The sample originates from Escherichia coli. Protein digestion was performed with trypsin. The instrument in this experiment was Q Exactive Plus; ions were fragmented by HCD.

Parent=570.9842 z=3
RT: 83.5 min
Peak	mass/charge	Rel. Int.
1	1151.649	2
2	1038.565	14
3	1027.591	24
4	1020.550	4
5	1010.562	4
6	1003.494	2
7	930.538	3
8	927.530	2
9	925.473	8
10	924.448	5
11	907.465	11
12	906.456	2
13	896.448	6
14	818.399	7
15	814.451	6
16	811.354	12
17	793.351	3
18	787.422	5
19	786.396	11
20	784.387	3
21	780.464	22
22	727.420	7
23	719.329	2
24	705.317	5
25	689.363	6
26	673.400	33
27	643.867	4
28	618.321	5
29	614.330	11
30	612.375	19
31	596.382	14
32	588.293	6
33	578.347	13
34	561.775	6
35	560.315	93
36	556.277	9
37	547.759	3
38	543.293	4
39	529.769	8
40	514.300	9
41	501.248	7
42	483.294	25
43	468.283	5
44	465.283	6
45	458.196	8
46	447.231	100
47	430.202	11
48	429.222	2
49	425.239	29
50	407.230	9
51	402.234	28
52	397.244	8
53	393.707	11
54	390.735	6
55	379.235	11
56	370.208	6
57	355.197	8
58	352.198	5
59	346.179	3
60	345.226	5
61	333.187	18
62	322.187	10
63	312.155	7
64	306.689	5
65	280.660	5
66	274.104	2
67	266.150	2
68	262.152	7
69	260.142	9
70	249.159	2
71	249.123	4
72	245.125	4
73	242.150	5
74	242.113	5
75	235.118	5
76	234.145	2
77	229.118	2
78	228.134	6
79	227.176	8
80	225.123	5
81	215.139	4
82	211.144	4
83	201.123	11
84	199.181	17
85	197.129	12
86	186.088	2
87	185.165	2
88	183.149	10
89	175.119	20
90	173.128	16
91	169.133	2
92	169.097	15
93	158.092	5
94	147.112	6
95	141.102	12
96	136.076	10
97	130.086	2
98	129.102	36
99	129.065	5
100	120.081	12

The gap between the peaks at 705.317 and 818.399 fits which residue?
Gap: 113.082 | Match: leucine or isoleucine (L/I) | Residue mass: 113.084

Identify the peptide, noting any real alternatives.
VVM[+15.9949]TEELLPAPIPASK
Est. probability: 99%
Alternative assignments: none

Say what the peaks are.
147.112 y1; 234.145 y2; 402.234 y4; 612.375 y6; 306.689 y6++; 780.464 y8; 390.735 y8++; 346.179 b3; 447.231 b4; 705.317 b6; 818.399 b7; 129.102 y1-H2O; 130.086 y1-NH3; 249.159 y5-H2O++; 429.222 b4-H2O; 266.150 internal-PAP; 379.235 internal-LPAP